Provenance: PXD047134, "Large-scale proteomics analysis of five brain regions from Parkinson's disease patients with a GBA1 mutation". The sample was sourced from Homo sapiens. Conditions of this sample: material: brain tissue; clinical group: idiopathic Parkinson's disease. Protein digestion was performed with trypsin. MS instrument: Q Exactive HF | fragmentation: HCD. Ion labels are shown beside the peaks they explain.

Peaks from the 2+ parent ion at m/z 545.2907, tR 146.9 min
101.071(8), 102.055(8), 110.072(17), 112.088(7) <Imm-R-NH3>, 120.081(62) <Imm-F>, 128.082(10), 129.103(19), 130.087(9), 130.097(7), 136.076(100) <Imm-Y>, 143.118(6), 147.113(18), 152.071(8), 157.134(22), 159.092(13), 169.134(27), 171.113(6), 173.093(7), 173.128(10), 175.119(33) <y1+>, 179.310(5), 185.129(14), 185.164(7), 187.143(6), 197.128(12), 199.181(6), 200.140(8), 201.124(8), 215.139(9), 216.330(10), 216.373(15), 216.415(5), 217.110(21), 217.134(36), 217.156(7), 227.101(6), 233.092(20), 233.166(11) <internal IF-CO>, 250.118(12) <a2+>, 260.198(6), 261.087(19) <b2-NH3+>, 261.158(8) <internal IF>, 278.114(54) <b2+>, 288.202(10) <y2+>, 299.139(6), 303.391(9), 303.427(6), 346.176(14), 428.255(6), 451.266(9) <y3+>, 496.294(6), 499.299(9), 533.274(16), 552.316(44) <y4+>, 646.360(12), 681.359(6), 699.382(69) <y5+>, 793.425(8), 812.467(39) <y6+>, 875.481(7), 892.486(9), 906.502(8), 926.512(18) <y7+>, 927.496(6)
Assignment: YNIFTYLR [near certain, 99%]
Elemental formula: C53H76N12O13
Calculated monoisotopic mass: 1088.5655 Da
Precursor mass error: +1.3 ppm
Organism: Homo sapiens
Stretches of unproven order: none